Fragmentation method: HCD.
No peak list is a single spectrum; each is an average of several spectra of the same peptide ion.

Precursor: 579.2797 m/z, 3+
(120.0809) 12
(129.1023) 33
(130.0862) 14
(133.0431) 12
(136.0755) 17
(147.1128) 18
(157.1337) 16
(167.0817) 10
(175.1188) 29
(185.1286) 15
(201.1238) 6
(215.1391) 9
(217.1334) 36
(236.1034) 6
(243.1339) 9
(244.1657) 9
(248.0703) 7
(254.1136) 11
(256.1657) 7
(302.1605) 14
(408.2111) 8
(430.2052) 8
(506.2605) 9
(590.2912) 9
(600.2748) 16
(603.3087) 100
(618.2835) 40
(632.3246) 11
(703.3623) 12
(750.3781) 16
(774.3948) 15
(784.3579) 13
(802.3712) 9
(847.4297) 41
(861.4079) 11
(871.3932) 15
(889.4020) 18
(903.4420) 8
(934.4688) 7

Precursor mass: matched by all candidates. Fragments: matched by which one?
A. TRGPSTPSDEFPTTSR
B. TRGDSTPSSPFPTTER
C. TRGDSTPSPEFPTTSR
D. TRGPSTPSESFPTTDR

Best fit: B
Ion matches (b and y): 1 for A, 11 for B, 5 for C and 1 for D.

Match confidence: firm
Identified fragments: 120.08 is imm F; 175.12 is y1; 302.16 is y5^2; 430.21 is b4; 506.26 is y4; 590.29 is a6; 600.27 is b6-H2O; 603.31 is y5; 618.28 is b6; 750.38 is y6; 784.36 is b8-H2O; 802.37 is b8; 847.43 is y7; 861.41 is a9; 871.39 is b9-H2O; 889.40 is b9; 934.47 is y8